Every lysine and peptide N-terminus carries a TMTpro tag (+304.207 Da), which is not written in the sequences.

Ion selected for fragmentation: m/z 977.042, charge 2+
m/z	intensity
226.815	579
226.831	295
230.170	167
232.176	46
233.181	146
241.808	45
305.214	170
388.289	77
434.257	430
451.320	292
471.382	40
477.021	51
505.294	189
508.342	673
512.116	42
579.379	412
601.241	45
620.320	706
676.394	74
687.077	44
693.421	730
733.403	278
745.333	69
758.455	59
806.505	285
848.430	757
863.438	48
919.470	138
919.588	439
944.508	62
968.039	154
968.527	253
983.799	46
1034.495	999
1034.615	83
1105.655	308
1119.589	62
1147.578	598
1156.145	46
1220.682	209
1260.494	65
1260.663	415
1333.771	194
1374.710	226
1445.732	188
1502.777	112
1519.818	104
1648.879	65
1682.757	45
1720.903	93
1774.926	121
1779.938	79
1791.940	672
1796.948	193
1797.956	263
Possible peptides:
  EADIDADLINAGK (prob. 99%)
Modifications: only the fixed ones
Share of listed intensity explained: 73%
Bonds covered: 12 of 12
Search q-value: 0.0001
Observed mass: 1952.069 Da
Residues the ladder does not order: none
Peak assignments: 451.320: y1 | 508.342: y2 | 579.379: y3 | 693.421: y4 | 806.505: y5 | 919.588: y6 | 1034.615: y7 | 1105.655: y8 | 1220.682: y9 | 1333.771: y10 | 1519.818: y12 | 434.257: b1 | 505.294: b2 | 620.320: b3 | 733.403: b4 | 848.430: b5 | 919.470: b6 | 1034.495: b7 | 1147.578: b8 | 1260.663: b9 | 1374.710: b10 | 1445.732: b11 | 1502.777: b12 | 676.394: y4-NH3 | 1119.589: a8 | 968.039: precursor-H2O++ | 968.527: precursor-NH3++ | 305.214: cleaved tag

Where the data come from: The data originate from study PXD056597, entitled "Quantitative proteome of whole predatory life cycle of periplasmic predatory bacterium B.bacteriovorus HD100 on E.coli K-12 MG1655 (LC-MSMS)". Taxonomy: Bdellovibrio bacteriovorus HD100. The sample: strain: HD100 and K-12 MG1655; material: cell pellet; genotype: wild type; medium: Ca/HEPES buffer. The peptides come from proteins digested with trypsin. The data come from Orbitrap Fusion Lumos.